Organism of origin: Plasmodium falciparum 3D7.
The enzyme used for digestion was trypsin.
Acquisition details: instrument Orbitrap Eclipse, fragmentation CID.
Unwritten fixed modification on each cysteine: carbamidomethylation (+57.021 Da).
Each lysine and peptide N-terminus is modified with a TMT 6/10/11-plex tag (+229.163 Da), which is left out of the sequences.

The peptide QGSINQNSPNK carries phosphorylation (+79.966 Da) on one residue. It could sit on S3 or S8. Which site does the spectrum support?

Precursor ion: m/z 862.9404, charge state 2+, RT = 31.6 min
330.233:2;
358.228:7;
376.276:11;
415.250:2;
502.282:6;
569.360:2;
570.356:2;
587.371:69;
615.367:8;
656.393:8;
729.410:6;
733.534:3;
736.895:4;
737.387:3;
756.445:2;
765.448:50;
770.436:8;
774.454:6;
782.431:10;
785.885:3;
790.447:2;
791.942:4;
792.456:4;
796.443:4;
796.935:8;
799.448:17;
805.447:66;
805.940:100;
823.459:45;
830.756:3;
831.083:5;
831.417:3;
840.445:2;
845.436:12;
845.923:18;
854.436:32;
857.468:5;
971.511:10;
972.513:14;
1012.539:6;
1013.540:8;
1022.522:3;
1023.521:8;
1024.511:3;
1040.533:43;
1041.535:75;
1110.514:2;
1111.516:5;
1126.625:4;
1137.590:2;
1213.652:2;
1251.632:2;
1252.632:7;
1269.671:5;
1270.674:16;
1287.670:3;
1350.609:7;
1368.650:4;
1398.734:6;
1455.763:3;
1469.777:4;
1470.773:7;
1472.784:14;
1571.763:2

Checked against b3 at 502.282, b4 at 615.367 and b7 at 971.511: S8 fits, no fit for S3. The modification is assigned to S8: QGSINQNS[Phospho]PNK.

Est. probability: 99%
Peaks accounted for: a1 = 330.233, b1 = 358.228, y1 = 376.276, b2 = 415.250, b3 = 502.282, y3-H2O = 569.360, y3 = 587.371, b4 = 615.367, y4-H3PO4 = 656.393, b5 = 729.410, y5-H3PO4 = 770.436, b6-NH3 = 840.445, b6 = 857.468, b7 = 971.511, y7-H3PO4 = 1012.539, b8-H3PO4 = 1040.533, y7 = 1110.514, b9-H3PO4 = 1137.590, b10-H3PO4 = 1251.632, y10-H3PO4 = 1269.671